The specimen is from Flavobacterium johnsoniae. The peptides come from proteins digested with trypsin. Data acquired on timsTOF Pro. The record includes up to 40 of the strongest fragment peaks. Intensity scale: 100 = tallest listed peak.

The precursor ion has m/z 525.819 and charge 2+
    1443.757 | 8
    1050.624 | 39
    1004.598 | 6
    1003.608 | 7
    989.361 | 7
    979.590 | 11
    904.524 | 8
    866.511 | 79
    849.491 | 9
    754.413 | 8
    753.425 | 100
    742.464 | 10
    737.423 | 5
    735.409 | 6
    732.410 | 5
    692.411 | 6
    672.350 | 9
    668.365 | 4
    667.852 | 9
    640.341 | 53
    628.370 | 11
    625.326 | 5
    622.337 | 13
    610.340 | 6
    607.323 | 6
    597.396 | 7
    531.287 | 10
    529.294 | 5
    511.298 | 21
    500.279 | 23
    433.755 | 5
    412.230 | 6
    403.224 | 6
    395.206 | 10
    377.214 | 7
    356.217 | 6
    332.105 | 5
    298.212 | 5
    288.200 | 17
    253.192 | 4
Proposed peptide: AILLEVQHK
Confidence: 99%
Modified residues: none
Elemental formula: C48H83N13O13
Explained intensity: 63%
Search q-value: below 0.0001
Protein: Uncharacterized protein (SAMN05444388_104122, A0A1M5MC80)
Position in protein: 114-122
Interpreted peaks: 298.212 b3+, 356.217 internal LLE, 377.214 y6++, 395.206 y3-NH3+, 412.230 y3+, 433.755 y7++, 511.298 y4+, 640.341 y5+, 735.409 y6-H2O+, 753.425 y6+, 866.511 y7+, 904.524 b8+, 979.590 y8+, 1050.624 precursor+